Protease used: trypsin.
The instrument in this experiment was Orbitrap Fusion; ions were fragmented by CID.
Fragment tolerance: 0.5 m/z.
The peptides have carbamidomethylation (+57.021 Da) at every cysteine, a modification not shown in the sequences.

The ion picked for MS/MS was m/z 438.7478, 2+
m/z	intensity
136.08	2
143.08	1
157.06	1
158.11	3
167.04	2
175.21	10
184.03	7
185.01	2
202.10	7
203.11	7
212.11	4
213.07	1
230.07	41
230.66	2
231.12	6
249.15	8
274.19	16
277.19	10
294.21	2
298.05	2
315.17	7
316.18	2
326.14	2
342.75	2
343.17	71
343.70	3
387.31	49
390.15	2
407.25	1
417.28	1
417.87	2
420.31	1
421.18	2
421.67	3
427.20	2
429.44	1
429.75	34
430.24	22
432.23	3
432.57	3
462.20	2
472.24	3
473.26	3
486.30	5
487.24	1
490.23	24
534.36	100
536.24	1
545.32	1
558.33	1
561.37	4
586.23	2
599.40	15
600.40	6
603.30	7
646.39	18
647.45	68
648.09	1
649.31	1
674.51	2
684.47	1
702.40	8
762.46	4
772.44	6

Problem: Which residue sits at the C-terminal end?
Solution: The residue is arginine (R).

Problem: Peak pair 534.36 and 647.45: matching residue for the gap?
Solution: The peaks are 113.09 apart, matching leucine or isoleucine (L/I) with residue mass 113.08.

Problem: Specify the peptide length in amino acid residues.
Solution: 7 residues.

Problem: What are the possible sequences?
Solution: NDLFLVR (99%)

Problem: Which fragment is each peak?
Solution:
m/z 158.11: y1-NH3
m/z 175.21: y1
m/z 202.10: a2
m/z 212.11: b2-H2O
m/z 230.07: b2
m/z 274.19: y2
m/z 315.17: a3
m/z 343.17: b3
m/z 387.31: y3
m/z 429.75: p-H2O²⁺
m/z 472.24: b4-H2O
m/z 473.26: b4-NH3
m/z 490.23: b4
m/z 534.36: y4
m/z 603.30: b5
m/z 647.45: y5
m/z 702.40: b6
m/z 762.46: y6

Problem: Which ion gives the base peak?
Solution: m/z 534.36, ion y4, the last 4 residues (FLVR), charge 1+.